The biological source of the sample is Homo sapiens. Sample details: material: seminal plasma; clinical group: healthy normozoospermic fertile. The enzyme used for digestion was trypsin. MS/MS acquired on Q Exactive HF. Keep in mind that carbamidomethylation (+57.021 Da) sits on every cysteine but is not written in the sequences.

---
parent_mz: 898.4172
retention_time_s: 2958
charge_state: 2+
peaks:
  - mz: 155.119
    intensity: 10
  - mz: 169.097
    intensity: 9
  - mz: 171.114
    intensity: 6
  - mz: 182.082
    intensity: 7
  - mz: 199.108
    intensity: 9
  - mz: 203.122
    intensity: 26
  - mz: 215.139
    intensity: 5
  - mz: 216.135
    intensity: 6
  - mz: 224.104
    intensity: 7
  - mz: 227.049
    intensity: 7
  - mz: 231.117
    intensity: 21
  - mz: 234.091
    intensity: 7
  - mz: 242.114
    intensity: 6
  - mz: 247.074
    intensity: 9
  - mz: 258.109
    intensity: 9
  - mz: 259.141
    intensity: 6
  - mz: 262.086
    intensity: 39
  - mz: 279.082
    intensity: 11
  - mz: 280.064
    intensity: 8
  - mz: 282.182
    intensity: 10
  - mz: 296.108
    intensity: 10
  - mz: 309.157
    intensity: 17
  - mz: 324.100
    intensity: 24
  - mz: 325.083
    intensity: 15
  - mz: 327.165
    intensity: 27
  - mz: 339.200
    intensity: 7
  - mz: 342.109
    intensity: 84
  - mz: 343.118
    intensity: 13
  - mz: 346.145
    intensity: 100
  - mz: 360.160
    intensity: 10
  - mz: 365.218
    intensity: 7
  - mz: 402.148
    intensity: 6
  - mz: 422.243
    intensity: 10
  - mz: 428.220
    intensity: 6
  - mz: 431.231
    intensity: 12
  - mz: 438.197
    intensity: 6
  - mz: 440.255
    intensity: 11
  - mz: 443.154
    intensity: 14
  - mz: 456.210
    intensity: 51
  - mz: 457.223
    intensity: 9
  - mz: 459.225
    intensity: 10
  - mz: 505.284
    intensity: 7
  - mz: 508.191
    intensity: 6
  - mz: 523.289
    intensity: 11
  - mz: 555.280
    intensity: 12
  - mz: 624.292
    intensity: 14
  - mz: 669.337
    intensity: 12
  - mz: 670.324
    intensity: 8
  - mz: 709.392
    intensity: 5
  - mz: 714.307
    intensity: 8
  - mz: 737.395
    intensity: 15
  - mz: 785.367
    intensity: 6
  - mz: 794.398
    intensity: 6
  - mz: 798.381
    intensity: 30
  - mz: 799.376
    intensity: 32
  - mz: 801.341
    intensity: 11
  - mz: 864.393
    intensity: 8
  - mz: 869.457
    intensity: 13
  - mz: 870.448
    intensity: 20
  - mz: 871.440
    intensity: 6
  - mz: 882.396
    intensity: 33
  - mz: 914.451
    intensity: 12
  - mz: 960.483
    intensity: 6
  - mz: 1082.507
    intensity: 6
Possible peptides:
#1 VMDLPTQEPALGTTCY, probability 0.99
Precursor mass error: +1.7 ppm
Cleavages seen: 9 of 15
Source protein: Prostate-specific antigen (KLK3, P07288)
Protein positions: 138-153
Peptide ends: one end was not made by the enzyme
What each peak is: {"y1": 182.082, "y2": 342.109, "y3": 443.154, "y6": 714.307, "y8": 882.396, "b2": 231.117, "b3": 346.145, "b4": 459.225, "b7": 785.367, "b10": 1082.507, "y2-H2O": 324.100, "y8-H2O": 864.393, "a2": 203.122, "a4": 431.231, "internal PTQ": 327.165, "internal PALG": 339.200, "internal PTQEPA": 624.292}